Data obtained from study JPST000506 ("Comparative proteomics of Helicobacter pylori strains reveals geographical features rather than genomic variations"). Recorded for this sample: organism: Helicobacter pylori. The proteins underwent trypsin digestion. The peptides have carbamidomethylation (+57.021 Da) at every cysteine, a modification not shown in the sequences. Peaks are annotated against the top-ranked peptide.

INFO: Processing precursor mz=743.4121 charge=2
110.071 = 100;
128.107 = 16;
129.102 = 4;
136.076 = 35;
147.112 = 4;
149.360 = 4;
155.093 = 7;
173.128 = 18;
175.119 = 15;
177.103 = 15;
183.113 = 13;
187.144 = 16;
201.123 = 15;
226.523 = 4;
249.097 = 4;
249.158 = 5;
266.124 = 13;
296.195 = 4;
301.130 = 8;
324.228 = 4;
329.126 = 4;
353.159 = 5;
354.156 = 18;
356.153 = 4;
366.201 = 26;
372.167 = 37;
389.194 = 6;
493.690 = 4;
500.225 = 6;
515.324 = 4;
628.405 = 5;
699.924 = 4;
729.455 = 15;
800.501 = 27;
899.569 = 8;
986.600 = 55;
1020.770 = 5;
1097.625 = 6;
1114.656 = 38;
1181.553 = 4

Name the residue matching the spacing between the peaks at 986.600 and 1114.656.
The interval measures 128.056 and matches glutamine (Q), residue mass 128.059.

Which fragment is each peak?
{"175.12": "y(1) +R", "515.32": "y(4) +NLI", "628.41": "y(5) +L", "729.46": "y(6) +T", "800.50": "y(7) +A", "899.57": "y(8) +V", "986.60": "y(9) +S", "1114.66": "y(10) +Q", "372.17": "b(3) +AYH", "500.23": "b(4) +Q", "1097.63": "y(10)-NH3", "354.16": "b(3)-H2O", "266.12": "int HQ", "301.13": "int YH", "353.16": "int HQS", "110.07": "imm(H)", "136.08": "imm(Y)"}

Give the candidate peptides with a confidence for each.
AYHQSVATLNLIR, probability 0.99